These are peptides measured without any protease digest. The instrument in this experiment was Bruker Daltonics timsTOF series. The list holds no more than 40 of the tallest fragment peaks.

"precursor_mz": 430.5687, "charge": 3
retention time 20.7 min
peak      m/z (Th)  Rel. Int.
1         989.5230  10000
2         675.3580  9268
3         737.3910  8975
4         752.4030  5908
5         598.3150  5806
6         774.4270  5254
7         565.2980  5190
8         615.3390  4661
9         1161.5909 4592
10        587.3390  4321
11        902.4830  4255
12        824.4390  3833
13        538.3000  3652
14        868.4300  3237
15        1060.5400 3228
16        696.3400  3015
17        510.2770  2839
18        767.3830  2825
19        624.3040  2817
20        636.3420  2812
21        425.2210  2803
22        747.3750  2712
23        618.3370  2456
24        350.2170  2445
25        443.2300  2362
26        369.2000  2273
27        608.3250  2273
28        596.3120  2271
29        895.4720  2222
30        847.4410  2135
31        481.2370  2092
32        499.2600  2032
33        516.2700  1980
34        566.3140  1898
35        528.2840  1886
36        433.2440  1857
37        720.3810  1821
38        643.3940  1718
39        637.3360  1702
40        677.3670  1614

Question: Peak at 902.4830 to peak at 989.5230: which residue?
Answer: For a gap of 87.0400, the match is serine (S), with residue mass 87.0320.

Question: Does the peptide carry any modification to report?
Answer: No.

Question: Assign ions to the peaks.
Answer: [(425.22, "y3"), (538.30, "y4"), (675.36, "y5"), (774.43, "y6"), (902.48, "y7"), (989.52, "y8"), (1060.54, "y9"), (1161.59, "y10"), (516.27, "b5"), (615.34, "b6"), (752.40, "b7"), (433.24, "b8^2"), (443.23, "y7-NH3^2"), (598.32, "b6-NH3"), (587.34, "a6"), (350.22, "int VHL"), (510.28, "int HLMK")]

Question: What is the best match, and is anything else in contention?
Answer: KTASQVHLMKF
Reliability: 0.99
Alternatives: none found

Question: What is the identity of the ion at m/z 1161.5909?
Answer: The m/z 1161.5909 peak is y10, meaning the last 10 residues (TASQVHLMKF), charge 1+.

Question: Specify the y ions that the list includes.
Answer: y3, y4, y5, y6, y7, y8, y9 and y10.